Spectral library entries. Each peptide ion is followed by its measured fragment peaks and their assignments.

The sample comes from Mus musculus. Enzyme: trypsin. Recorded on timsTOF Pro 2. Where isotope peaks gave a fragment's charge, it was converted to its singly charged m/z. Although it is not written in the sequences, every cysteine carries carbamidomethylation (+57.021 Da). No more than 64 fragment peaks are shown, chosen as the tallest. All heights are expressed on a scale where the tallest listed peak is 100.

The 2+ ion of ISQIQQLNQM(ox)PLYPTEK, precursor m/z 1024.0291
442.267 : 2 b4
474.254 : 27 y4
570.321 : 3 b5
637.314 : 7 y5
698.381 : 2 b6
811.463 : 5 b7
847.454 : 7 y7
873.460 : 1
925.505 : 2 b8
994.498 : 2 y8
1027.495 : 1
1053.574 : 2 b9
1200.614 : 1 b10
1201.604 : 2
1236.606 : 2 y10
1574.851 : 1
1718.861 : 1 y14
1983.054 : 3
2030.030 : 8
2044.938 : 1
2047.056 : 100 parent
2058.017 : 9
2062.056 : 2
2076.000 : 7
Probability correct: 99%